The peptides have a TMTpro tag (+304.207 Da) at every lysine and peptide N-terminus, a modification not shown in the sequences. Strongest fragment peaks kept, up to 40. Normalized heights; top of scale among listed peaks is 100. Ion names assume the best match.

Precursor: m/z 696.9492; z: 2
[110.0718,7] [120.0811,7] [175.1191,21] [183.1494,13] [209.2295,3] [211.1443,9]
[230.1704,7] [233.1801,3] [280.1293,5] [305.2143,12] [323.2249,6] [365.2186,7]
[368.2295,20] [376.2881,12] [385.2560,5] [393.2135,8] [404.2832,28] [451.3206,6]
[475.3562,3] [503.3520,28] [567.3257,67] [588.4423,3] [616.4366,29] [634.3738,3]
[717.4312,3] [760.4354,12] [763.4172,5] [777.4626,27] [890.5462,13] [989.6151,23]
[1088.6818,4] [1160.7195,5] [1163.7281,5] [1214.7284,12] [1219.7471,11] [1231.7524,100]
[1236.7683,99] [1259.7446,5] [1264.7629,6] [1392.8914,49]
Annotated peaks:
y1 175.12
y3 385.26
y5 567.33
y7 777.46
y8 890.55
y9 989.62
b1 404.28
b2 503.35
b3 616.44
y3-NH3 368.23
y7-NH3 760.44
a1 376.29
a2 475.36
a3 588.44
precursor 1392.89
internal LP-CO 183.15
internal LP 211.14
internal E[-18.0106]AP 280.13
internal PIE[-18.0106]A 393.21
whole tag 305.21
Candidate peptides:
1. VVLPIE[-18.0106]APIR (0.85)
Modifications: dehydration on E6; Chemical formula: C60[13C]7H114N14[15N]2O15; Calculated monoisotopic mass: 1391.8825 Da; Precursor mass error: +1.0 ppm; Bonds covered: 6 of 9; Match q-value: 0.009; Protein: Cytochrome c oxidase subunit 2 (MT-CO2, P00403); Location: 142-151; Stretches of unproven order: P4-I5, E6-A7, P8-I9

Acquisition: Sampled organism(s): Homo sapiens. The protein sample was treated with trypsin for digestion. Instrument | Q Exactive HF-X. These are deconvoluted peaks, so an ion of higher charge, the precursor included, can appear at its 1+ m/z.